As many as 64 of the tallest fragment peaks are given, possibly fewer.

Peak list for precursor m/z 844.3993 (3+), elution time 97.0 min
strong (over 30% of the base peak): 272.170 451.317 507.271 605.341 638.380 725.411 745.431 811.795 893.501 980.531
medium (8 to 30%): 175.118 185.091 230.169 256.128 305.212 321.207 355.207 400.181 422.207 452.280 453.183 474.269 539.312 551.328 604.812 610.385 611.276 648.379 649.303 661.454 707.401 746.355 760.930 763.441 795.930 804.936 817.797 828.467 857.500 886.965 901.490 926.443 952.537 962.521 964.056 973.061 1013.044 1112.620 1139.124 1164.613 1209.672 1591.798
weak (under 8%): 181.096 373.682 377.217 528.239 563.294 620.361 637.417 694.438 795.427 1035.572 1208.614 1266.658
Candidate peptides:
- [+304.2071]-FSVSPASPSSQQT[+79.9663]PPPVT[+79.9663]PR, strong
Modified residues: a TMTpro tag on the N-terminus, phosphorylation on T13 and phosphorylation on T18
Elemental formula: C99[13C]7H170N26[15N]2O39P2
Backbone bonds with an ion: 13 of 19
Order taken from the database: P5-A6, P8-S9, S10-T13, P16-V17
Ion assignments: y1 at 175.118, SP internal at 185.091, SPA internal at 256.128, y2 at 272.170, intact tag at 305.212, y3-H3PO4 at 355.207, y6++ at 373.682, PSSQ internal at 400.181, y7++ at 422.207, b1 at 452.280, y3 at 453.183, PSSQQ internal at 528.239, b2 at 539.312, y5-H3PO4 at 551.328, a3 at 610.385, b3 at 638.380, y6-H3PO4 at 648.379, y5 at 649.303, b4-H2O at 707.401, b4 at 725.411, y7-H3PO4 at 745.431, y6 at 746.355, b6 at 893.501, y8-H3PO4 at 926.443, a7 at 952.537, b7-H2O at 962.521, b7 at 980.531, b9 at 1164.613

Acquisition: Recorded for this sample: fraction: 1. Digested with trypsin. Method used for fragmentation: HCD.